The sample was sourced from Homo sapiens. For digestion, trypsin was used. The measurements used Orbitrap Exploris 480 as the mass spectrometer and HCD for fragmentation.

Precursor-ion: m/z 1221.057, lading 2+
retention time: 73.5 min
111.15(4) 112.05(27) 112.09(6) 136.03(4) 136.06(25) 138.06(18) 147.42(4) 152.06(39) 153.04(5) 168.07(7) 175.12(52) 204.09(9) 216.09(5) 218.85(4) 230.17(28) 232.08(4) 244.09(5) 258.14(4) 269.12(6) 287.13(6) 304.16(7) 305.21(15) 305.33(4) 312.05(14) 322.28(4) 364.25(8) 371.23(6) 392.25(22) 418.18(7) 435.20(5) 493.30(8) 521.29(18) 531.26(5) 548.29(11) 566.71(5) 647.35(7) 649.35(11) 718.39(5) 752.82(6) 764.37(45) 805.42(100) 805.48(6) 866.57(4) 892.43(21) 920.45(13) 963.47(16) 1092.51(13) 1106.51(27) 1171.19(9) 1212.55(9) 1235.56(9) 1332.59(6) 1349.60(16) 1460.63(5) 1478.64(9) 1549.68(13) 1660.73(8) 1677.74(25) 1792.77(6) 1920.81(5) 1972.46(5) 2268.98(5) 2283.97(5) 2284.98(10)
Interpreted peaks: y1 = 175.12, y2 = 304.16, y3 = 435.20, y4 = 548.29, y5 = 647.35, y6 = 718.39, y7 = 805.42, y8 = 920.45, y10 = 1106.51, y11 = 1235.56, y12 = 1349.60, y13 = 1478.64, y14 = 1549.68, y15 = 1677.74, y16 = 1792.77, y17 = 1920.81, b1 = 392.25, b2 = 521.29, b3 = 649.35, b4 = 764.37, b5 = 892.43, b6 = 963.47, b7 = 1092.51, y2-17 = 287.13, y3-17 = 418.18, y4-17 = 531.26, y13-18 = 1460.63, a1 = 364.25, a2 = 493.30, precursor-17^2 = 1212.55, QD internal = 244.09, SAV internal = 258.14, SAVL internal = 371.23, imm. R-17 = 112.09, whole tag = 305.21
Peptide: [TMTpro]-SEQDQAENEGEDSAVLMER
Match probability: 0.99
Mods: a TMTpro tag on the N-terminus; Elemental formula: C91[13C]7H158N26[15N]2O42S; Theoretical neutral mass: 2440.0985 Da; Cleavages seen: 17 of 18; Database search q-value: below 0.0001; Residues the ladder does not order: G10-E11